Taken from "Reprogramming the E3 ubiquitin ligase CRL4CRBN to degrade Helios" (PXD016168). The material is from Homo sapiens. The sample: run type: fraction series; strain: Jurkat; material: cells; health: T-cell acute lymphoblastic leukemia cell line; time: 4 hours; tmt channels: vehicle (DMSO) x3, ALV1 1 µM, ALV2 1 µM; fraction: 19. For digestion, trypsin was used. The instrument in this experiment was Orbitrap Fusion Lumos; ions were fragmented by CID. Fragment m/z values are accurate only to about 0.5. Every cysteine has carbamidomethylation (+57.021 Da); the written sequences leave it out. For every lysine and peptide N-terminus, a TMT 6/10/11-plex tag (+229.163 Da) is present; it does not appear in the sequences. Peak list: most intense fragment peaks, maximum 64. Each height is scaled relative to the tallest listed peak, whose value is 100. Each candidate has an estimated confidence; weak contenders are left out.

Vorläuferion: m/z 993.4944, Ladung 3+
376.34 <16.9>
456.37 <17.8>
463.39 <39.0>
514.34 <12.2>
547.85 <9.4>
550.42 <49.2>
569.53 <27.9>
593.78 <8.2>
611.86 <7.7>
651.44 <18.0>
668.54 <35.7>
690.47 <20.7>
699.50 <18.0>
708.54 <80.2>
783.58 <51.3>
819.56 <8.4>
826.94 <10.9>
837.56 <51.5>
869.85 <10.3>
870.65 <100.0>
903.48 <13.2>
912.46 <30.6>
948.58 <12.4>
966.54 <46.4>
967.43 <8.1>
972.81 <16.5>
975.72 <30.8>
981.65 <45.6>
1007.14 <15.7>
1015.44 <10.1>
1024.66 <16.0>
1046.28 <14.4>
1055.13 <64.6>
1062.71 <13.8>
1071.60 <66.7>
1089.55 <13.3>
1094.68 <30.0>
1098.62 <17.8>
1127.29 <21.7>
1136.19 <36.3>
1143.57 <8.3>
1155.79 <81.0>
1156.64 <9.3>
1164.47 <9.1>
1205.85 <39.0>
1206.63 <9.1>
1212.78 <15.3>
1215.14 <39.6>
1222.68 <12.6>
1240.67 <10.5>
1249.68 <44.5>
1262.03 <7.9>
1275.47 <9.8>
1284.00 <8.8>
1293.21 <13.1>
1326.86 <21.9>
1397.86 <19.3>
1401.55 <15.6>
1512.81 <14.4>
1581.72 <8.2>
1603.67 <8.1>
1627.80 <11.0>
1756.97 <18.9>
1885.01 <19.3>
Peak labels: 376.34 y1 +K | 463.39 y2 +S | 550.42 y3 +S | 651.44 y4 +T | 708.54 y5 +G | 837.56 y6 +E | 966.54 y7 +E | 1094.68 y8 +Q | 547.85 y8++ | 1222.68 y9 +Q | 611.86 y9++ | 1581.72 y12 +DDE | 826.94 y13++ +A | 912.46 y15++ +GN | 1055.13 y18++ +PGM | 1098.62 y19++ +S | 1205.85 y21++ +VD | 1262.03 y22++ +L | 456.37 b2 +IL | 569.53 b3 +L | 668.54 b4 +V | 783.58 b5 +D | 870.65 b6 +S | 1024.66 b8 +PG | 1155.79 b9 +M | 1212.78 b10 +G | 1326.86 b11 +N | 1397.86 b12 +A | 699.50 b12++ | 1512.81 b13 +D | 1627.80 b14 +D | 1756.97 b15 +E | 1885.01 b16 +Q | 1071.60 b18++ +QE | 1136.19 b19++ +E | 1164.47 b20++ +G | 1215.14 b21++ +T | 819.56 y6-H2O | 948.58 y7-H2O | 903.48 y15-H2O++ | 1046.28 y18-H2O++ | 1089.55 y19-H2O++ | 1062.71 b18-H2O++ | 1127.29 b19-H2O++ | 1249.68 b22-H2O++ | 1293.21 b23-H2O++ | 690.47 y5-H2O or b12-H2O++ | 967.43 y7 isotope | 1156.64 b9 isotope
Assignment: ILLVDSPGMGNADDEQQEEGTSSK
Estimated confidence: 99%
Modified residues: only the fixed ones
Precursor error: +0.7 ppm
Explained intensity: 86%
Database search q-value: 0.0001
From protein: General transcription factor 3C polypeptide 4 (GTF3C4, Q9UKN8)
Order not shown by the fragments: I1-L2, P7-G8